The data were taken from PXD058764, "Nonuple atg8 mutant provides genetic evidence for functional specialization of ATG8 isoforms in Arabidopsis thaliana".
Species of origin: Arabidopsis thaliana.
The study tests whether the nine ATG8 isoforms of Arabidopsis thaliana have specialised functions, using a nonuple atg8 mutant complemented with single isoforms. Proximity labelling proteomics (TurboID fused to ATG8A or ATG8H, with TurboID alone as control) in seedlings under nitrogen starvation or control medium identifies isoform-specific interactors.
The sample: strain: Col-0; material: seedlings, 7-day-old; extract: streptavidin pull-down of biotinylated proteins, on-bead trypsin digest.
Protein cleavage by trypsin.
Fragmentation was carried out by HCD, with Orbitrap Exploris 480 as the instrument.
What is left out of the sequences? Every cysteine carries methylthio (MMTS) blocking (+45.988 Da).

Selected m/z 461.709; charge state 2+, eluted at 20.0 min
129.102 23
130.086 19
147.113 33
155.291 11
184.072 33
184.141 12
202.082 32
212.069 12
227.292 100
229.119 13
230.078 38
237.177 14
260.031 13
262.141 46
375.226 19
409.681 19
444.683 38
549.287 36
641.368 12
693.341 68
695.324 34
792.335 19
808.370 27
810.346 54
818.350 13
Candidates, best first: {"NDGSSSIDK": "99%"}
Chemical formula: C35H59N11O18 | Bond coverage: 6 of 8 | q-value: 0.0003 | Precursor neutral mass: 921.403 Da | Order taken from the database: G3-S4
Ion assignments: 693.34 [y7], 262.14 [y2], 230.08 [b2], 549.29 [y5], 147.11 [y1], 202.08 [a2], 808.37 [y8], 129.10 [y1-H2O], 130.09 [y1-NH3], 375.23 [y3], 229.12 [int. ID], 212.07 [b2-H2O]